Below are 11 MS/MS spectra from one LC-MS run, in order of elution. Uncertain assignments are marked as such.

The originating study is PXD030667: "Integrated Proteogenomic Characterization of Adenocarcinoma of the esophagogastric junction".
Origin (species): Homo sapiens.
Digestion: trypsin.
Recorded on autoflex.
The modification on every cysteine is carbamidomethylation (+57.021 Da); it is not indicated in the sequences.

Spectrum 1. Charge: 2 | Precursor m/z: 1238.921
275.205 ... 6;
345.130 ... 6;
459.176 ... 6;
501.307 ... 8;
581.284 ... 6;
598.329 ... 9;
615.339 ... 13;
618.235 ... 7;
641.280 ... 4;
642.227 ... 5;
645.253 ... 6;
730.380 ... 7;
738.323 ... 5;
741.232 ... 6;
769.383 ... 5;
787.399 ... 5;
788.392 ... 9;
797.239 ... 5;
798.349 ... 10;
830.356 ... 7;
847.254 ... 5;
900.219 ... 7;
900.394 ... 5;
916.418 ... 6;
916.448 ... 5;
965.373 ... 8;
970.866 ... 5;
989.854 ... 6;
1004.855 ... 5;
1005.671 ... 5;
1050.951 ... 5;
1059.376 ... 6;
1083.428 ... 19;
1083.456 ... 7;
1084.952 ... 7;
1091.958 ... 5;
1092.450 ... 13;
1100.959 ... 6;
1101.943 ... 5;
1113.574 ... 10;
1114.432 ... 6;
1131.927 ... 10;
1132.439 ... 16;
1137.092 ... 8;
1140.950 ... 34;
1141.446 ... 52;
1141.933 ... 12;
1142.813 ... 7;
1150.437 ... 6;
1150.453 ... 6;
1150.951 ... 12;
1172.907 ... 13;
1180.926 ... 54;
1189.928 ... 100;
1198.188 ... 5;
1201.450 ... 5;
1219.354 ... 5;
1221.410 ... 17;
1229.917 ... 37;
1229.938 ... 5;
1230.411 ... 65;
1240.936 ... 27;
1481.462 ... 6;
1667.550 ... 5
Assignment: ENQSEGKGS(+79.97)DS(+79.97)DS(+79.97)EGDNPEKK
Chance of being right: 0.90
Peak labels: 275.205 y2, 459.176 b4, 501.307 y4, 598.329 y5-NH3, 615.339 y5, 645.253 b6, 730.380 y6, 769.383 y7-H2O, 787.399 y7, 830.356 b8, 916.448 y8, 1083.428 y9, 1189.928 p-H3PO4++, 1229.917 p-H2O++, 1230.411 p-NH3++

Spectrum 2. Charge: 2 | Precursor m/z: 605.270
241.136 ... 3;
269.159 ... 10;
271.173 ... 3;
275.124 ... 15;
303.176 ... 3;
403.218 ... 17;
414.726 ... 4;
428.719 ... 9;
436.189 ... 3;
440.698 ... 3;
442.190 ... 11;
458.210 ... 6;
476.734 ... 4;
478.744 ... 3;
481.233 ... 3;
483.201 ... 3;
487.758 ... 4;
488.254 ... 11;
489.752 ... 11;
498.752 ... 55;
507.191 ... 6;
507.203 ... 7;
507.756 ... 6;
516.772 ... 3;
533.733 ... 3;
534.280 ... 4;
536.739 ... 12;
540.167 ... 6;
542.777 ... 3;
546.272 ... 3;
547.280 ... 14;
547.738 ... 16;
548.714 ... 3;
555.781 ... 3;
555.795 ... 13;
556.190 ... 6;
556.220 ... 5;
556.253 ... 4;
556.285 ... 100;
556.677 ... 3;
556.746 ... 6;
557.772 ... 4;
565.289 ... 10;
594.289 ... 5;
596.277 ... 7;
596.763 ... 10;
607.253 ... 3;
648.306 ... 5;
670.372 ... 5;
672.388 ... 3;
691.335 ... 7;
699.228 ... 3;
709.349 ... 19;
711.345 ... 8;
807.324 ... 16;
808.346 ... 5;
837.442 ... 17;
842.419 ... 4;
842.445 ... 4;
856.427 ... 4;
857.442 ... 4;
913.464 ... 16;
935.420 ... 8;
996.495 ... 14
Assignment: HHKPGLGEGT(+79.97)P
Chance of being right: 0.99
Peak labels: 275.124 b2, 403.218 b3, 428.719 b8++, 442.190 y5-H3PO4, 487.758 y10-H3PO4++, 498.752 b10-H3PO4++, 536.739 y10++, 540.167 y5, 547.738 b10++, 556.285 p-H3PO4++, 596.763 p-NH3++, 670.372 b6, 709.349 y8-H3PO4, 807.324 y8, 837.442 y9-H3PO4, 856.427 b8, 913.464 b9, 935.420 y9, 996.495 b10-H3PO4

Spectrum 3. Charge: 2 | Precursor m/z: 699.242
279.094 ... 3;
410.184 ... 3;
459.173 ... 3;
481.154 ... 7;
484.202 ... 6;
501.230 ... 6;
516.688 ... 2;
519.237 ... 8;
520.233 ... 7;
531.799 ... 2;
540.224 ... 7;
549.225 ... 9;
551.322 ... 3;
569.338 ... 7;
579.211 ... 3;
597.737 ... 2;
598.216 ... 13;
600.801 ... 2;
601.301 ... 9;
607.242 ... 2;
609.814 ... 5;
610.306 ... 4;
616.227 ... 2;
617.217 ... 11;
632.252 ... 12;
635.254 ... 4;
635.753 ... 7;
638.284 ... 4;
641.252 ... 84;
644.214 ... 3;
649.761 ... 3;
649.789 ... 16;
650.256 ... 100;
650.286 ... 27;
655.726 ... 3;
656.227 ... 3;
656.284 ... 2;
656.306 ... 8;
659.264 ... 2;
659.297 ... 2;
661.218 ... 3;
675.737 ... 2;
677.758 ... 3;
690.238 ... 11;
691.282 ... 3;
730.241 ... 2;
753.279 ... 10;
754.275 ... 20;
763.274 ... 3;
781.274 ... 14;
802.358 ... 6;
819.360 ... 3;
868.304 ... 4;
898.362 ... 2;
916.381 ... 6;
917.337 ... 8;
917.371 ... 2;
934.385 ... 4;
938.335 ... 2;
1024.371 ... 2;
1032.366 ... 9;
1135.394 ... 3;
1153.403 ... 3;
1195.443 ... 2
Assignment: SDYDYHSS(+79.97)SEK
Chance of being right: 0.50
Other contenders: SDYDYHSSS(+79.97)EK (0.40)
Same sequence; the site is what is uncertain.
Peak labels (top candidate): 279.094 int(DY), 410.184 y7-H3PO4++, 459.173 y7++, 481.154 b4, 516.688 y8++, 519.237 y5-H3PO4, 549.225 y9-H3PO4++, 598.216 y9++, 616.227 a5, 617.217 y5, 644.214 b5, 650.256 p-H3PO4++, 655.726 y10++, 656.227 y10++ 13C, 656.306 y6-H3PO4, 690.238 p-H2O++, 753.279 a6, 754.275 y6, 763.274 b6-H2O, 781.274 b6, 819.360 y7-H3PO4, 868.304 b7, 917.337 y7, 934.385 y8-H3PO4, 1024.371 b9-H3PO4, 1032.366 y8, 1153.403 b10-H3PO4, 1195.443 y9

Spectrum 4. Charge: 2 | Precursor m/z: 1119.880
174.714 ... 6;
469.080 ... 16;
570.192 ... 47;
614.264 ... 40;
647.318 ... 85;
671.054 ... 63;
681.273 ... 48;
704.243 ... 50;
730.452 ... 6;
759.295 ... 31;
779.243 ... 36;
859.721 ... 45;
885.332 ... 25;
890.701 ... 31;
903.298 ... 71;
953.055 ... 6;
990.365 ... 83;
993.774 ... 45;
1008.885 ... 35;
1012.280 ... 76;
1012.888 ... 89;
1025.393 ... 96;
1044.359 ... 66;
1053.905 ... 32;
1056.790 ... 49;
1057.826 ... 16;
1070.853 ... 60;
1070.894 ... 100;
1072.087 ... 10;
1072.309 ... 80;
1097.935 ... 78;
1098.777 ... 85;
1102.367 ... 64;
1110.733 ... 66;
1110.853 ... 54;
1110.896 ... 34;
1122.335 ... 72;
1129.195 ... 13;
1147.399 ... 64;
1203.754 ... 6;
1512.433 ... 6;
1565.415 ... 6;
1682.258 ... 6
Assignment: GCVPEEESS(+79.97)DGESDEEEFQ
Chance of being right: 0.20
Other contenders: GCVPEEES(+79.97)SDGESDEEEFQ (0.15); GCVPEEESSDGES(+79.97)DEEEFQ (0.15)
Same sequence; the site is what is uncertain.
Peak labels (top candidate): 681.273 y5, 1070.894 p-H3PO4++, 1110.896 p-H2O++

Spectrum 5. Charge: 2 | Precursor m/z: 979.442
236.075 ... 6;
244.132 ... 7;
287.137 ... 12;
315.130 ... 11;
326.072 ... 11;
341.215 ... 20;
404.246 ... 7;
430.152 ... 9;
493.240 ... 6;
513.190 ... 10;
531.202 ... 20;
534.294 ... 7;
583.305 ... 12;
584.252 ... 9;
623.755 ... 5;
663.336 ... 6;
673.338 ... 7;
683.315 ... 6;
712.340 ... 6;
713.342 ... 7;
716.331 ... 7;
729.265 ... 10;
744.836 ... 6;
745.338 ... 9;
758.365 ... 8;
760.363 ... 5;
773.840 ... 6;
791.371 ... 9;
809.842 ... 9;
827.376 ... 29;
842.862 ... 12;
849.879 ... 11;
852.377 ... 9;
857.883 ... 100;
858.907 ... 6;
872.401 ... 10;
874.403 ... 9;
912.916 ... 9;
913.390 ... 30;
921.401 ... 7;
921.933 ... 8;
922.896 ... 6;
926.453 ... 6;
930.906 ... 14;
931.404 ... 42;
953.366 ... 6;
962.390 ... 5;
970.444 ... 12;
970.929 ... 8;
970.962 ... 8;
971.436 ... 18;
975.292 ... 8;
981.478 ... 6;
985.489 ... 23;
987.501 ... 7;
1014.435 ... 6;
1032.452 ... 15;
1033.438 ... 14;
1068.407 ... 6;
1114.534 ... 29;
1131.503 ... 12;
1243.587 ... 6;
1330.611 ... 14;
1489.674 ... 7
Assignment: DKPEIEDVGS(-18.01)DEEEEKK
Chance of being right: 0.70
Other contenders: DKPEIEDVGSD(-18.01)EEEEKK (0.10)
Same sequence; the site is what is uncertain.
Peak labels (top candidate): 244.132 b2, 404.246 y3, 583.305 b5, 584.252 b11++, 712.340 b6, 744.836 y13++, 745.338 y13++ 13C, 791.371 y6, 827.376 b7, 857.883 y15++, 912.916 y16-H2O++, 921.933 y16++, 926.453 b8, 970.444 p-H2O++, 970.929 p-NH3++, 971.436 p-NH3++ 13C, 1014.435 y9-H2O, 1032.452 y9, 1131.503 y10

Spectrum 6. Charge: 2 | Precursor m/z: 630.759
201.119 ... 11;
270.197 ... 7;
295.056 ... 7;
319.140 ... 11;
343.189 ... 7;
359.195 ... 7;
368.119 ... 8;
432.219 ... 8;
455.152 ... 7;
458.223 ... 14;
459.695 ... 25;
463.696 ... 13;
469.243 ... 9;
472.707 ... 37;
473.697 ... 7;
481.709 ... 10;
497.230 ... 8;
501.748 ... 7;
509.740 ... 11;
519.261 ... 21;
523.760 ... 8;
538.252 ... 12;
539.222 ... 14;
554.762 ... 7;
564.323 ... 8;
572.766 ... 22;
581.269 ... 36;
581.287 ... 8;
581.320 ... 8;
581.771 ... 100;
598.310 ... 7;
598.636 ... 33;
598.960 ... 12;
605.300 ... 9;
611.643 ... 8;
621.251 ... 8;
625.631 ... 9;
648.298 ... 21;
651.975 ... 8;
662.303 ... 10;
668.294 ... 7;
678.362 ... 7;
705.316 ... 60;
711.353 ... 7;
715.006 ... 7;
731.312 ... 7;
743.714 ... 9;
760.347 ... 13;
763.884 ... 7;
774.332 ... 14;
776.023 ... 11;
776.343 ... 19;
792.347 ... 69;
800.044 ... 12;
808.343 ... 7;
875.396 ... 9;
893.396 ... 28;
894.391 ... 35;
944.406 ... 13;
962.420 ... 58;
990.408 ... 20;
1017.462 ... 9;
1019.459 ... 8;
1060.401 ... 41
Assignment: SLS(+79.97)TSGESLYH
Chance of being right: 0.98
Peak labels: 201.119 b2, 319.140 y2, 368.119 b3, 432.219 y3, 458.223 b5-H3PO4, 481.709 y9-H3PO4++, 519.261 y4, 538.252 y10-H3PO4++, 581.771 p-H3PO4++, 648.298 y5, 705.316 y6, 731.312 b8-H3PO4, 774.332 y7-H2O, 792.347 y7, 875.396 y8-H2O, 893.396 y8, 962.420 y9-H3PO4, 1060.401 y9

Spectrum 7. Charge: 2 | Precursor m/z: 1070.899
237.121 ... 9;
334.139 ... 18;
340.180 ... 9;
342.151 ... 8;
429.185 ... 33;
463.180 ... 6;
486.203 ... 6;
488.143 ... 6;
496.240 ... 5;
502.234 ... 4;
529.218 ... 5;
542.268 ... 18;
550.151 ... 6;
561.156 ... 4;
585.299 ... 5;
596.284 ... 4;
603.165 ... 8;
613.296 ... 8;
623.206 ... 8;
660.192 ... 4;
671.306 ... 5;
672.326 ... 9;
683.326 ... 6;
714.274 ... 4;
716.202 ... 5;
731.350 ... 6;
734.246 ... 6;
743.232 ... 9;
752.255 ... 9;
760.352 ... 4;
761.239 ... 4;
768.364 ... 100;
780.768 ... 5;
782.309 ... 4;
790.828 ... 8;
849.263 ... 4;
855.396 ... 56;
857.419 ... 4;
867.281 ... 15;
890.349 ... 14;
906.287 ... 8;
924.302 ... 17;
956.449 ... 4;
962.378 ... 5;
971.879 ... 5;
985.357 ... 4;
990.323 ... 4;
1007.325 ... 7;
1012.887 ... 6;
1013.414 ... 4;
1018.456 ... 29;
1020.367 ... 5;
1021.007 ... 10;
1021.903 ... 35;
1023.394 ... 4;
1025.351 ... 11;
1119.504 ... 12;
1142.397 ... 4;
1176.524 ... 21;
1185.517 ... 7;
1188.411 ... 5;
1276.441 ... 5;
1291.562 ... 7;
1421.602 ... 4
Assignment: TYS(+79.97)ECEDGTYSPEISWH
Chance of being right: 0.70
Other contenders: T(+79.97)YSECEDGTYSPEISWH (0.25)
Same sequence; the site is what is uncertain.
Peak labels (top candidate): 237.121 a2, 334.139 b3-H3PO4, 342.151 y2, 429.185 y3, 463.180 b4-H3PO4, 542.268 y4, 561.156 b4, 613.296 int(PEISW), 623.206 b5-H3PO4, 671.306 y5, 752.255 b6-H3PO4, 768.364 y6, 855.396 y7, 867.281 b7-H3PO4, 924.302 b8-H3PO4, 1018.456 y8, 1020.367 y16++, 1021.903 p-H3PO4++, 1025.351 b9-H3PO4, 1119.504 y9, 1176.524 y10, 1188.411 b10-H3PO4, 1291.562 y11

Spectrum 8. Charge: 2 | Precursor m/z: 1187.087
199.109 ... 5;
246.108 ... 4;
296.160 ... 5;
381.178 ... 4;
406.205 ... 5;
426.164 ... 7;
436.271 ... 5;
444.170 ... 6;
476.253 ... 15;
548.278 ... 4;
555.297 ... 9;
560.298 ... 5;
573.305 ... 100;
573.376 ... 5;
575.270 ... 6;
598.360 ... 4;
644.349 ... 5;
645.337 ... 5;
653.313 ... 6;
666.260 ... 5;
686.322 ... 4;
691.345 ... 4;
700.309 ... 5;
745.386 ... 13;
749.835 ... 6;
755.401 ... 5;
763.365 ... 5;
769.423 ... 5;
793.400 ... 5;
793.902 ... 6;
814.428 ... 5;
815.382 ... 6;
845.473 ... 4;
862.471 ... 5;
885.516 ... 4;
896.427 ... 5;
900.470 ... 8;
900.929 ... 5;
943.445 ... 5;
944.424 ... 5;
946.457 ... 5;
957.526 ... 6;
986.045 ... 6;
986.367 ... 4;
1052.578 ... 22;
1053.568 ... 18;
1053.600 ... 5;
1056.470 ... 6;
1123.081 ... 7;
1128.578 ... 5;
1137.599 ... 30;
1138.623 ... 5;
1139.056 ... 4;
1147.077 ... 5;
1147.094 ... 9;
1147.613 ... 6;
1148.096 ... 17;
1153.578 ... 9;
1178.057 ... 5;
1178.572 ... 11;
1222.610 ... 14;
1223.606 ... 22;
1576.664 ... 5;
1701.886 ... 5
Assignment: GTNIYVPSSYHLPKEMKS(+79.97)LK via the M+1 peak
Chance of being right: 0.45
Peak labels: 555.297 y4, 686.322 y5, 745.386 b7, 815.382 y6, 900.929 b16-NH3++, 1137.599 p-H3PO4++, 1178.057 p-NH3++

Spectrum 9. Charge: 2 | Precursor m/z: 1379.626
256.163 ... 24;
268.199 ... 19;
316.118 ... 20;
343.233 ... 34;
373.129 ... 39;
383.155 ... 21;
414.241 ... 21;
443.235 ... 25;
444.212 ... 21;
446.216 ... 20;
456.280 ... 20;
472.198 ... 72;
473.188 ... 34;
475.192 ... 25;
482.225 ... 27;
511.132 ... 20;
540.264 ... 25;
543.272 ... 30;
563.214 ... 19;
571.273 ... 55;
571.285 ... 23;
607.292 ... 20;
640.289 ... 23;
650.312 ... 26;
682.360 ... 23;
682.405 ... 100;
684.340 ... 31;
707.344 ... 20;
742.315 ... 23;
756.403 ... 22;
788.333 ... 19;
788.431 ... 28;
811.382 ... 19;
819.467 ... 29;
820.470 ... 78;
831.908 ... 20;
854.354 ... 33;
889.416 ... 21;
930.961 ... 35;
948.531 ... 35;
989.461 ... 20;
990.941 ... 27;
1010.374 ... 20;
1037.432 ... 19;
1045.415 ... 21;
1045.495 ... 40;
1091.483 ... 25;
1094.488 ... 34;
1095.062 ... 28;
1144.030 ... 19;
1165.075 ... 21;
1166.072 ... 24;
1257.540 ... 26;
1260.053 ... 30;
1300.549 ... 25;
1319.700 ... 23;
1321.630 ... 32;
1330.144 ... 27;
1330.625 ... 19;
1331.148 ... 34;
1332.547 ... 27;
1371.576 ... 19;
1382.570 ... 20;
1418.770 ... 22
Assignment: no confident match

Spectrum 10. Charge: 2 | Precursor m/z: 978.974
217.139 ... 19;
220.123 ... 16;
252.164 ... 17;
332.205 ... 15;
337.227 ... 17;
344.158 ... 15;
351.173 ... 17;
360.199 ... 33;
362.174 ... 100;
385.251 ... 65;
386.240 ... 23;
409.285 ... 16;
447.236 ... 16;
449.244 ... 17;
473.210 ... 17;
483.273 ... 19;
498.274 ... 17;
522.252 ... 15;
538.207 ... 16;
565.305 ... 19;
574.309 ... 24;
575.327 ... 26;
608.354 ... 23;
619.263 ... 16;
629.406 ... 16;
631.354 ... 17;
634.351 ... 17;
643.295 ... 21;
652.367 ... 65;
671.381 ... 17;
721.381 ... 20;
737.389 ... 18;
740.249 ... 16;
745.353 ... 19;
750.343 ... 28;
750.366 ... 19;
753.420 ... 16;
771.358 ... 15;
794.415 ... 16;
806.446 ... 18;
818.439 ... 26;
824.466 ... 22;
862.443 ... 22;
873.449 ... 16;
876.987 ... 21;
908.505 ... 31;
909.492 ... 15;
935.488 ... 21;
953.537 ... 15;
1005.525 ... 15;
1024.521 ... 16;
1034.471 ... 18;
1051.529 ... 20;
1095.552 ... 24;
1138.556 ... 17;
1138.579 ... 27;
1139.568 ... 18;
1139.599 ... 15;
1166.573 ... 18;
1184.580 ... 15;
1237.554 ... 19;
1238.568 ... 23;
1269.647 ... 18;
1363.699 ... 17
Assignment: TIM(+15.99)VLFADQATPTS(+79.97)PIR
Chance of being right: 0.60
Peak labels: 344.158 b3-H2O, 362.174 b3, 385.251 y3, 652.367 y6-H3PO4, 721.381 b6, 750.343 y6, 753.420 y7-H3PO4, 824.466 y8-H3PO4, 1138.579 y11-H3PO4

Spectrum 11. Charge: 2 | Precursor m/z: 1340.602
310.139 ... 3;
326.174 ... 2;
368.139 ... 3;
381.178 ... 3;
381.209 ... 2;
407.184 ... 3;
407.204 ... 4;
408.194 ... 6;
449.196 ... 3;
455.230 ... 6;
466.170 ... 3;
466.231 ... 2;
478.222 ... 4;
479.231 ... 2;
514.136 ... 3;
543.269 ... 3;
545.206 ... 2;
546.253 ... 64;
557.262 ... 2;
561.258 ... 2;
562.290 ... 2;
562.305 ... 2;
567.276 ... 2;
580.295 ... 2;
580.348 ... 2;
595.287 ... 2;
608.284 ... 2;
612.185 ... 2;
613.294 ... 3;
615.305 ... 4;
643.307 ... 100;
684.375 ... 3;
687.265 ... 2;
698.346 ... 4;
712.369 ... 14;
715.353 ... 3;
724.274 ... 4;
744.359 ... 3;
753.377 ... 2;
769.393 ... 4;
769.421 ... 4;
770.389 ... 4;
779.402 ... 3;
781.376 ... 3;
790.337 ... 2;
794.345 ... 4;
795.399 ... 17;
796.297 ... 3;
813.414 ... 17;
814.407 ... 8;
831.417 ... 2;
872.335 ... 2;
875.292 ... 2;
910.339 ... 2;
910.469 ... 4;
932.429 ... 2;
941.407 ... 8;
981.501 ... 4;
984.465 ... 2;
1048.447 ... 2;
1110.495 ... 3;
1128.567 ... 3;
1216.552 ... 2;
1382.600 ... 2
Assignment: NMTS(+79.97)PIADFPAPPPYSAVTPPPDAF
Chance of being right: 0.45
Peak labels: 310.139 int(PPD), 381.178 int(PPDA), 449.196 y4, 455.230 int(PPPY), 514.136 b4, 546.253 y5, 613.294 int(PPPYSA), 643.307 y6, 724.274 b6, 744.359 y7, 910.339 b8